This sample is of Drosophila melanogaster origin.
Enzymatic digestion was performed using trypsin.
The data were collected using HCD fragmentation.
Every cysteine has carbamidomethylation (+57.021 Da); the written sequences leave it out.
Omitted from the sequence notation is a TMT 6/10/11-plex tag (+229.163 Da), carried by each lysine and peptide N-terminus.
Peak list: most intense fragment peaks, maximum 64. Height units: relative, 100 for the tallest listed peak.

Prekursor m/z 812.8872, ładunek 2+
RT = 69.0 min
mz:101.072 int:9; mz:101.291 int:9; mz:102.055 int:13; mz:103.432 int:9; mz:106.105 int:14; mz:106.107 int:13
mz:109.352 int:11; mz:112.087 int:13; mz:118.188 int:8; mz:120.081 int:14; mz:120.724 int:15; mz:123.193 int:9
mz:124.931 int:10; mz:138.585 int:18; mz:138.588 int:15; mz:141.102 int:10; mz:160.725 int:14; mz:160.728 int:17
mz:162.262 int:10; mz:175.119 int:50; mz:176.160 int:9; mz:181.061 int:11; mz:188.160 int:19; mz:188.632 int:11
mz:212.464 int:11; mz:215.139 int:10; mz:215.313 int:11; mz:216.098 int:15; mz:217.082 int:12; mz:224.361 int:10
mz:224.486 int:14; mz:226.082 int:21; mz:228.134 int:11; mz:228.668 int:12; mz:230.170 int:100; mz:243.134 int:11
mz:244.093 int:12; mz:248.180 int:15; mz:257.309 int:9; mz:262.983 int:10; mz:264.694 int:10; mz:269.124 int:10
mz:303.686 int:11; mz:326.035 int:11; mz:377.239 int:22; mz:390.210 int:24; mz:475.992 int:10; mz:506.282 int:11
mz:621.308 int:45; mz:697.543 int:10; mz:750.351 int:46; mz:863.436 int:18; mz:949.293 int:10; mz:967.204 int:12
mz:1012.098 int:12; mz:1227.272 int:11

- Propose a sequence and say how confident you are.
  1. FEDEIENESQR | secure, 99%

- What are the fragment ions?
  230.170 (whole tag), 175.119 (y1), 750.351 (b4), 621.308 (b3), 390.210 (y3), 377.239 (b1), 863.436 (b5), 120.081 (Imm-F), 112.087 (Imm-R-NH3), 102.055 (Imm-E), 506.282 (b2), 101.072 (Imm-Q)